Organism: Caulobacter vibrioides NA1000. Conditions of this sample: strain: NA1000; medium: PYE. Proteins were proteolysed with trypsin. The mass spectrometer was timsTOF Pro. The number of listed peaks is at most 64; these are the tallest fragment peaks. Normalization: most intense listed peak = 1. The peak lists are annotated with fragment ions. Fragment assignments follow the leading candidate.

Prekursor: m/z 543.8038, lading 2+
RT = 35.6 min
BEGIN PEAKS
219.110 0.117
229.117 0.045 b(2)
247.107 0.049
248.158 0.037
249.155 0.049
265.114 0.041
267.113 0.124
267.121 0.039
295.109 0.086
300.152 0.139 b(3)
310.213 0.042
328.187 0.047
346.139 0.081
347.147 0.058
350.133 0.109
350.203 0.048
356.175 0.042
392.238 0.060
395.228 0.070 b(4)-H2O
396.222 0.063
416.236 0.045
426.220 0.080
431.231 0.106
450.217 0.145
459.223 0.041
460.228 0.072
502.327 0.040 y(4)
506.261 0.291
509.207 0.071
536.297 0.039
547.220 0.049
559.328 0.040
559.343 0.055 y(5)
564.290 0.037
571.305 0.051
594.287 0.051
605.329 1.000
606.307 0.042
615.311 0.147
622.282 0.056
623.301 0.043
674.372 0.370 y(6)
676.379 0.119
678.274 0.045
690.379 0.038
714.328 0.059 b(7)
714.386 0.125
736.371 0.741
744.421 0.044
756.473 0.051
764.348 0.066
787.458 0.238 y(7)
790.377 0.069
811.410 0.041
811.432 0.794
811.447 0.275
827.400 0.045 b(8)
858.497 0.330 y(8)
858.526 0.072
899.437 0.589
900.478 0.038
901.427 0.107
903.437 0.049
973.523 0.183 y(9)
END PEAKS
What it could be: {"LDAIDGELLK": "99%"}
Modified residues: none
Formula: C48H83N11O17
Mass error: -3.5 ppm
Cleavages seen: 8 of 9
Taxon: Caulobacter vibrioides
Measured neutral mass: 1085.593 Da
Stretches of unproven order: L9-K10
Probably mixed in: GEYMVDLMK/2 at m/z 543.25, with b(3) 350.13, y(4) 506.26, y(5) 605.33, y(6) 736.37, y(7) 899.44